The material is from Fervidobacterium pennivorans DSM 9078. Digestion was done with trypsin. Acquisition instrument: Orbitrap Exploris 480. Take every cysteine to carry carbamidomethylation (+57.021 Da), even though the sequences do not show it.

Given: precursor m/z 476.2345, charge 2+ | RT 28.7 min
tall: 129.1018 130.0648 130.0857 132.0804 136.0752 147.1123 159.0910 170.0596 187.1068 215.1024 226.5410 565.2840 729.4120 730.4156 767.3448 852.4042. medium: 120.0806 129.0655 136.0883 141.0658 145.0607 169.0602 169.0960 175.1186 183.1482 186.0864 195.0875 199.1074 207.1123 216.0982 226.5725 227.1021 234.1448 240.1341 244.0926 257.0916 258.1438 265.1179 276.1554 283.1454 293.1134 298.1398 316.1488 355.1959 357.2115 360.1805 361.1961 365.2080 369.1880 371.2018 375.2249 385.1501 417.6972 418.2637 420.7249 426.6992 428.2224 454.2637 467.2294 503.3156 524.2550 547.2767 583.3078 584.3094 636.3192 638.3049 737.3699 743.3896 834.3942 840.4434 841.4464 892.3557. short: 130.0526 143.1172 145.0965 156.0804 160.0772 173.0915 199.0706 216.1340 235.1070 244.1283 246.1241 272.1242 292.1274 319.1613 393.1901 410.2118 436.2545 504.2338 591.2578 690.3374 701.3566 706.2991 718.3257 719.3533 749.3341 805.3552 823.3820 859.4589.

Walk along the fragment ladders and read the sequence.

The precursor ion at m/z 476.2345 carries charge 2+, so its neutral mass is 950.454 Da.

Stepping through the y ions from the C-terminus, beginning from water plus a proton (19.018):
y1 147.1123: +128.0945 = K
y2 234.1448: +87.0325 = S
y3 371.2018: +137.0570 = H
y4 428.2224: +57.0206 = G
y5 565.2840: +137.0616 = H
y6 636.3192: +71.0352 = A
y7 737.3699: +101.0507 = T
y8 852.4042: +115.0343 = D
From the final y ion to the whole peptide (MH+): 99.06 = V

b ions in order from the N-terminus, measured from a proton (1.007):
b2 215.1024: +214.0951 = a gap, perhaps D + V
b3 316.1488: +101.0464 = T
b5 524.2550: +208.1062 = a gap, perhaps A + H
b7 718.3257: +194.0707 = a gap, perhaps G + H
b8 805.3552: +87.0295 = S
Remainder from the last b ion to MH+ minus water: 128.10 = K

VDTAHGHSK matches; calculated mass 950.457 Da.

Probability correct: 0.99
Explained peaks: 147.1123 -> y1; 234.1448 -> y2; 371.2018 -> y3; 428.2224 -> y4; 565.2840 -> y5; 283.1454 -> y5++; 636.3192 -> y6; 737.3699 -> y7; 369.1880 -> y7++; 852.4042 -> y8; 426.6992 -> y8++; 215.1024 -> b2; 316.1488 -> b3; 524.2550 -> b5; 718.3257 -> b7; 805.3552 -> b8; 129.1018 -> y1-H2O; 130.0857 -> y1-NH3; 216.1340 -> y2-H2O; 410.2118 -> y4-H2O; 547.2767 -> y5-H2O; 719.3533 -> y7-H2O; 360.1805 -> y7-H2O++; 834.3942 -> y8-H2O; 417.6972 -> y8-H2O++; 298.1398 -> b3-H2O; 187.1068 -> a2; 467.2294 -> parent-H2O++